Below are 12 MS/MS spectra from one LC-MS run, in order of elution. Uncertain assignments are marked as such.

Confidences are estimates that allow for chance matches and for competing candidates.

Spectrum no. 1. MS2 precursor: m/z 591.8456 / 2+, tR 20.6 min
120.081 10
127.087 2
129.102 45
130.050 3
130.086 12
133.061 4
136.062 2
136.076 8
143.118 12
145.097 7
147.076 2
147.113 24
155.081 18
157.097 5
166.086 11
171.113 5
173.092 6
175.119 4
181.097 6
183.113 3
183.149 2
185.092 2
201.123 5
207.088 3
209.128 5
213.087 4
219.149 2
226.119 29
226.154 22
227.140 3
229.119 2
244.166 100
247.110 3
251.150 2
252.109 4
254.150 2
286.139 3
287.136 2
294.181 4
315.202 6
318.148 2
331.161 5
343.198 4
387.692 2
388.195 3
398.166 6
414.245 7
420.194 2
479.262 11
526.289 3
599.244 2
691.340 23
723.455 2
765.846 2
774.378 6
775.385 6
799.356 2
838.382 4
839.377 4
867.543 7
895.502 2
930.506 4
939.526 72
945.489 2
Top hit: SGIRPLVTDPK - moderate, 70%
Peak labels:
147.113	y1
244.166	y2
414.245	b4
723.455	b7
939.526	b9
129.102	y1-H2O
130.086	y1-NH3
226.154	y2-H2O
227.140	y2-NH3
526.289	int. PLVTD

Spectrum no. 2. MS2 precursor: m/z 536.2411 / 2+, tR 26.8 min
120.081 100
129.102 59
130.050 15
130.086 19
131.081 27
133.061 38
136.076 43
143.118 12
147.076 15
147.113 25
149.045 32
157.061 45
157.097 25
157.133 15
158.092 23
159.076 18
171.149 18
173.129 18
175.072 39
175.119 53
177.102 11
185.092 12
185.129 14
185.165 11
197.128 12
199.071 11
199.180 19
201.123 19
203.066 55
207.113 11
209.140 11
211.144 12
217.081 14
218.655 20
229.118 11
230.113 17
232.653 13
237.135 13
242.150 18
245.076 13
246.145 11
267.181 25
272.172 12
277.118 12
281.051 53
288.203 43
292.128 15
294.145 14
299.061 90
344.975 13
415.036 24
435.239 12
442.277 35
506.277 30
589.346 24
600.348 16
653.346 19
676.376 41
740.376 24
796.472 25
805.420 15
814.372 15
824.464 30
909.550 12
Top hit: SDESFAM(ox)IR - very strong, 99%
Peak labels:
175.119	y1
288.203	y2
435.239	y3
506.277	y4
653.346	y5
740.376	y6
203.066	b2
158.092	y1-NH3
442.277	y4-CH4SO
589.346	y5-CH4SO
676.376	y6-CH4SO
805.420	y7-CH4SO
175.072	a2
120.081	F immonium

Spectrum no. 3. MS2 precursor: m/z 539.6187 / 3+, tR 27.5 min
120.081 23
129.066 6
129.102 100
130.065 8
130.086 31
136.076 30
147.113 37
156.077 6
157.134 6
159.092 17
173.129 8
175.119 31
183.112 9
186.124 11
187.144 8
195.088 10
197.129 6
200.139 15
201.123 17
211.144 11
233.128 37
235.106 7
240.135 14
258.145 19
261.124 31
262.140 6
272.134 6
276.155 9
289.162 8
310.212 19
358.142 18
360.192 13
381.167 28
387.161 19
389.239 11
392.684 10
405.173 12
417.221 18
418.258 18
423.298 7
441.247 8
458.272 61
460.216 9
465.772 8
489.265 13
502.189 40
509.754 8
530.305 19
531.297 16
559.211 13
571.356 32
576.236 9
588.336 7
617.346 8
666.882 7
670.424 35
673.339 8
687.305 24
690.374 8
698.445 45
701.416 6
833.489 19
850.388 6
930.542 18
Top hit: EKLQLTDEQLQNR as its M+2 isotope - weak, 40% or EKLQ(deam)LTDEQLQNR as its M+1 isotope - very weak, 15% or EKLQLTDEQ(deam)LQNR as its M+1 isotope - very weak, 5%
Peak labels under the best match:
175.119	y1
289.162	y2
417.221	y3
530.305	y4
258.145	b2
272.134	y2-NH3
240.135	b2-H2O

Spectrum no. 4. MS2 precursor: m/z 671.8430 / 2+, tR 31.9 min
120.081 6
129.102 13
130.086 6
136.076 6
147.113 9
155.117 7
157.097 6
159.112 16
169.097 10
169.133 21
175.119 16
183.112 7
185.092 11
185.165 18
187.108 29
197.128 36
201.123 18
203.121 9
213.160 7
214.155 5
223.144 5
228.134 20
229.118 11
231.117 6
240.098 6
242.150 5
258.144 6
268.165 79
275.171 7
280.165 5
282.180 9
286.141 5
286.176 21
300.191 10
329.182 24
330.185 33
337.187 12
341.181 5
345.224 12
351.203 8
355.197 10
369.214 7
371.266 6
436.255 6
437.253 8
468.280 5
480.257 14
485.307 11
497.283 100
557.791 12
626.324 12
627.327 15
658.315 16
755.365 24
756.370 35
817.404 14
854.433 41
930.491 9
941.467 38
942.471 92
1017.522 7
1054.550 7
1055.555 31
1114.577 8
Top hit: IDPSLGLNEEQK - strong, 85%
Peak labels:
147.113	y1
275.171	y2
817.404	y7
930.491	y8
1017.522	y9
1114.577	y10
557.791	y10++
229.118	b2
129.102	y1-H2O
130.086	y1-NH3
258.144	y2-NH3
201.123	a2

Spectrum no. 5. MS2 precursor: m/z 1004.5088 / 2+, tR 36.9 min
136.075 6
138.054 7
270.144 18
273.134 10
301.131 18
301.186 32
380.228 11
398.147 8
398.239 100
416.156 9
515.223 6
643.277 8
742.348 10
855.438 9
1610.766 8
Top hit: HYDVQVIDEQGNVLPPGK - strong, 90%
Peak labels:
301.186	y3
398.239	y4
301.131	b2
416.156	b3
515.223	b4
643.277	b5
742.348	b6
855.438	b7
1610.766	b14
380.228	y4-H2O
398.147	b3-H2O
273.134	a2
136.075	Y immonium

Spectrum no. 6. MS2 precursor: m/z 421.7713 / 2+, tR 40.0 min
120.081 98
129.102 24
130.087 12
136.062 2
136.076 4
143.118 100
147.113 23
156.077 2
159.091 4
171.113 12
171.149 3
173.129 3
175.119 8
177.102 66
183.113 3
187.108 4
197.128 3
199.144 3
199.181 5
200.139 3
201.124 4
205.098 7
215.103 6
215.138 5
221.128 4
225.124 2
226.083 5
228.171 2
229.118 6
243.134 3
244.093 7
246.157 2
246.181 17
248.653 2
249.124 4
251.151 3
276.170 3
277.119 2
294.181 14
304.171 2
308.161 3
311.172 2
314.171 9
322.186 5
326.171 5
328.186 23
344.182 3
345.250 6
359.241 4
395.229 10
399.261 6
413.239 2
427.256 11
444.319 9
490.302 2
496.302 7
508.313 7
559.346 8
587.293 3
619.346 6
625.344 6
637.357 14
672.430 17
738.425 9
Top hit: GILDVVVK - very strong, 99%
Peak labels:
147.113	y1
246.181	y2
345.250	y3
444.319	y4
559.346	y5
672.430	y6
171.113	b2
129.102	y1-H2O
130.087	y1-NH3
228.171	y2-H2O
143.118	a2
314.171	int. DVV
328.186	int. LDV
413.239	int. DVVV
427.256	int. LDVV

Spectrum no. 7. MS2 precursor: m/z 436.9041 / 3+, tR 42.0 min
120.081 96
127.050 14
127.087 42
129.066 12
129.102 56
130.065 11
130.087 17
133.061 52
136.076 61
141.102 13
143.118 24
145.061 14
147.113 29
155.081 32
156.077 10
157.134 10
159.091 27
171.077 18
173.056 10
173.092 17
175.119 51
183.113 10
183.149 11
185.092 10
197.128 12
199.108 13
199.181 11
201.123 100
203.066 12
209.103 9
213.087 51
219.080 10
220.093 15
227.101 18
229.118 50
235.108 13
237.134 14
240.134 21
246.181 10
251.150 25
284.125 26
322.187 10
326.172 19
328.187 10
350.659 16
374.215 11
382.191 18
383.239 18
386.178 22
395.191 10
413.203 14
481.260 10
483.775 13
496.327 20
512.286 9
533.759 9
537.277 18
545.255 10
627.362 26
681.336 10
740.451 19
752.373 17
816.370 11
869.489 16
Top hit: DGIGPELMLHVK - strong, 90%
Peak labels:
147.113	y1
246.181	y2
383.239	y3
496.327	y4
627.362	y5
740.451	y6
869.489	y7
483.775	y8++
512.286	y9++
173.056	b2
129.102	y1-H2O
130.087	y1-NH3
145.061	a2

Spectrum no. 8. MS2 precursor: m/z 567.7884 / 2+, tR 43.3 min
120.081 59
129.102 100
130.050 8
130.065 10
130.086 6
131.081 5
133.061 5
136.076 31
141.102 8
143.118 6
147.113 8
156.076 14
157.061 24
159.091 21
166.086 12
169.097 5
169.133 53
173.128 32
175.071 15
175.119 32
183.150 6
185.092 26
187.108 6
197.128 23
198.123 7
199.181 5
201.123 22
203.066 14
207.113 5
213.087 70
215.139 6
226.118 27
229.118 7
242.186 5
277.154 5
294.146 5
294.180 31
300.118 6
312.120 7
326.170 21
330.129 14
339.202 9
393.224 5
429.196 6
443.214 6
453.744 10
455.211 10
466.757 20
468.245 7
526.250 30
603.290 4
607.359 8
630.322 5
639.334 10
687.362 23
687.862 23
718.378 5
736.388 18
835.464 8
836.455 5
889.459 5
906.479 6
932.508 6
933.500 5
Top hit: SDPVEEAIKF - moderate, 80%
Peak labels:
166.086	y1
294.180	y2
736.388	y6
932.508	y8
466.757	y8++
203.066	b2
300.118	b3
277.154	y2-NH3
718.378	y6-H2O
175.071	a2
120.081	F immonium

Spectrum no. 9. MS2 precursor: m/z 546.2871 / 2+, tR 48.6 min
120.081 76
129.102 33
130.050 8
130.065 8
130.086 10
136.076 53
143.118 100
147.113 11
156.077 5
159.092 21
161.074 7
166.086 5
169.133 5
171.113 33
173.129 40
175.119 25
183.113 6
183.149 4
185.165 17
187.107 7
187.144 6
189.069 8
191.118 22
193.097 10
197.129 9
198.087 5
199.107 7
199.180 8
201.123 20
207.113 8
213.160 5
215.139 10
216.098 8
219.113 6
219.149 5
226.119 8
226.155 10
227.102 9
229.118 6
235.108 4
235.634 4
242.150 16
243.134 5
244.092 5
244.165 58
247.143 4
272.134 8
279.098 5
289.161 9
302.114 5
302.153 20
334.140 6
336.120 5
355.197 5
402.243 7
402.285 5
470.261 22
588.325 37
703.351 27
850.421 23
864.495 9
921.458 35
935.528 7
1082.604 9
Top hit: GIAFDWINR - very strong, 99%
Peak labels:
175.119	y1
289.161	y2
402.243	y3
588.325	y4
703.351	y5
850.421	y6
921.458	y7
171.113	b2
242.150	b3
272.134	y2-NH3
143.118	a2
191.118	int. AF-CO
219.113	int. AF
302.114	int. DW
334.140	int. AFD
120.081	F immonium
159.092	W immonium

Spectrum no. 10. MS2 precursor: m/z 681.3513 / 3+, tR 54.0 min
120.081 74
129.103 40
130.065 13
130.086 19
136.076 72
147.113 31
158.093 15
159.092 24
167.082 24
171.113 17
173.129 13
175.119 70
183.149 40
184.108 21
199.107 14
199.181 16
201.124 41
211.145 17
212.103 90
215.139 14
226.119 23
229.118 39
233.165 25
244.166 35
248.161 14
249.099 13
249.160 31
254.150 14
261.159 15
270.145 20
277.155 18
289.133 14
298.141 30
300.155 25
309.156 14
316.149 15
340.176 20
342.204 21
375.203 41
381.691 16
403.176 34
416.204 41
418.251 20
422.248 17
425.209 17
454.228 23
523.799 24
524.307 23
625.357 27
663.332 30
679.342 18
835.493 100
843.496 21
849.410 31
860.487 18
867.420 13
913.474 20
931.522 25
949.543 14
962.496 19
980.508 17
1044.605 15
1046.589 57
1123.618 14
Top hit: ADIYILDDPLSAVDTHVGK - weak, 50% or DLSM(ox)KDSTKTSVVLSWTK - very weak, 10%
Peak labels under the best match:
147.113	y1
913.474	y9
1123.618	y11
300.155	b3
129.103	y1-H2O
130.086	y1-NH3
422.248	y4-H2O
136.076	Y immonium

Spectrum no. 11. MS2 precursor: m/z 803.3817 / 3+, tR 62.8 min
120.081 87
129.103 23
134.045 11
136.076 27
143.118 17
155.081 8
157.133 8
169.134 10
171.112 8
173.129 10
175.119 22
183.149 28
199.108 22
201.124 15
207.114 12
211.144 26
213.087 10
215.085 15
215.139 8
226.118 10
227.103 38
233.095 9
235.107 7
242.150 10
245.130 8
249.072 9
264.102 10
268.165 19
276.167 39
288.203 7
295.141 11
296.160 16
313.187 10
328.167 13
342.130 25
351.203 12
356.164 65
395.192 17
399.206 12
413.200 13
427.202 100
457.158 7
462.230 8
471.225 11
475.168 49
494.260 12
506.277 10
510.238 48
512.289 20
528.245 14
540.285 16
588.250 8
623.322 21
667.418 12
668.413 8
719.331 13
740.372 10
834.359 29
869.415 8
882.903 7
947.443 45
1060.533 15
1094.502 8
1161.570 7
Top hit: GLPIMESNYFDPSKIQLPEDD - strong, 90%
Peak labels:
134.045	y1
249.072	y2
475.168	y4
588.250	y5
171.112	b2
268.165	b3
512.289	b5
457.158	y4-H2O
623.322	b6-H2O
143.118	a2
313.187	int. PSK
342.130	int. PED
471.225	int. PIME
120.081	F immonium
136.076	Y immonium

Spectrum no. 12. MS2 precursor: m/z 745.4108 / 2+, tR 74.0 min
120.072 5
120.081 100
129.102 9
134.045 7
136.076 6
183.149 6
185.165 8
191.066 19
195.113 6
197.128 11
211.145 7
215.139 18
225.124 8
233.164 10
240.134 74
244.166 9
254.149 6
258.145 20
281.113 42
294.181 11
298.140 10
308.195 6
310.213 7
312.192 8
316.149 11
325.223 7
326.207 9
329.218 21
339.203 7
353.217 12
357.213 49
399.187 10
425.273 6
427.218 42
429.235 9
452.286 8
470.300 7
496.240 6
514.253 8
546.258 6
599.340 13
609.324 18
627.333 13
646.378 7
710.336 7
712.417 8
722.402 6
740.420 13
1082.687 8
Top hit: GTVVIPTLDSLLFD - moderate, 80%
Peak labels:
134.045	y1
281.113	y2
258.145	b3
357.213	b4
470.300	b5
240.134	b3-H2O
339.203	b4-H2O
452.286	b5-H2O
329.218	a4
183.149	int. IP-CO
197.128	int. TL-H2O
211.145	int. IP
215.139	int. TL
294.181	int. IPT-H2O
298.140	int. LDS-H2O
310.213	int. VIP
312.192	int. IPT
316.149	int. LDS
425.273	int. IPTL
427.218	int. PTLD
429.235	int. LDSL
514.253	int. PTLDS
627.333	int. PTLDSL
120.081	F immonium

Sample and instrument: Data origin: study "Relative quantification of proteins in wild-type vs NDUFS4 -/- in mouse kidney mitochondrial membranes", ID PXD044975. Source species: Mus musculus. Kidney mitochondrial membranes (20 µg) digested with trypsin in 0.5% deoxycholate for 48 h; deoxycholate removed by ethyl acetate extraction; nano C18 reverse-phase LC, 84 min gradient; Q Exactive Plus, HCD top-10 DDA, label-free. Conditions of this sample: material: kidney mitochondrial membranes; genotype: wild type; health: healthy; time: age 4-5 weeks. Digest: trypsin. Fragmentation was done with HCD.